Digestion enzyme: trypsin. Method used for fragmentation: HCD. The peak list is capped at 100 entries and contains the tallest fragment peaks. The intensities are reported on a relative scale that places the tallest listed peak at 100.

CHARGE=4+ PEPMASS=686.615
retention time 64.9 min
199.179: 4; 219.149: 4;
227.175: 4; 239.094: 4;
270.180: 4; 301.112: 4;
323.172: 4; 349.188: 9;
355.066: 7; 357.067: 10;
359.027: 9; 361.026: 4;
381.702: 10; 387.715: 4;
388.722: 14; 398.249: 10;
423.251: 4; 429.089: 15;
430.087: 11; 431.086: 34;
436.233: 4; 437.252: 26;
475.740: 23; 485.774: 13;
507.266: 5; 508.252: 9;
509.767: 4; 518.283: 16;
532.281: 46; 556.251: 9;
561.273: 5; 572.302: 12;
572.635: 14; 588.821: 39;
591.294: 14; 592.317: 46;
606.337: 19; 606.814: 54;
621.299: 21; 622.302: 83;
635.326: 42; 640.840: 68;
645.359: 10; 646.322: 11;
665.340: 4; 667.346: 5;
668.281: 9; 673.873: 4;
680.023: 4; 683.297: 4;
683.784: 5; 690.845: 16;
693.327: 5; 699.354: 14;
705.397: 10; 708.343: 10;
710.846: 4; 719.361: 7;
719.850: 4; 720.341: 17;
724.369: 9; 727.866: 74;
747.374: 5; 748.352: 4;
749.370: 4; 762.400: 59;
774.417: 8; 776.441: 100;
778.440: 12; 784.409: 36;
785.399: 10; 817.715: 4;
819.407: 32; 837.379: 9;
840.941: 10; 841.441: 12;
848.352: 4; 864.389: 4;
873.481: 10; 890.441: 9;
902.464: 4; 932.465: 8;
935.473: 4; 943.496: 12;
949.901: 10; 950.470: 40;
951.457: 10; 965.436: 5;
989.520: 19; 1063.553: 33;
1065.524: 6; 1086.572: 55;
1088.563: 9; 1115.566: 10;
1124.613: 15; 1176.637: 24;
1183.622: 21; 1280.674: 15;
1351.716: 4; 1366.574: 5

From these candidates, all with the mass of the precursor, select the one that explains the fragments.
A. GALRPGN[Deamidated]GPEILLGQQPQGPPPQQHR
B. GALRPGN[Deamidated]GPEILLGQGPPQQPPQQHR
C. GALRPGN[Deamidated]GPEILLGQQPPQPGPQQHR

GALRPGN[Deamidated]GPEILLGQGPPQQPPQQHR (B).

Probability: 0.99
Peak identities: internal-PPQ (323.172), y6++ (381.702), b4 (398.249), b10++ (475.740), y8++ (509.767), b11++ (532.281), b12++ (588.821), y10++ (606.814), y11++ (635.326), b13++ (645.359), y5 (665.340), b7 (667.346), b14++ (673.873), y12-NH3++ (690.845), y12++ (699.354), y13-NH3++ (719.361), b8 (724.369), y13++ (727.866), y6 (762.400), y14++ (784.409), y15++ (840.941), y15++ iso1 (841.441), b10-H2O (932.465), b10 (950.470), b11 (1063.553), b22++ (1088.563), y9 (1115.566), b12 (1176.637)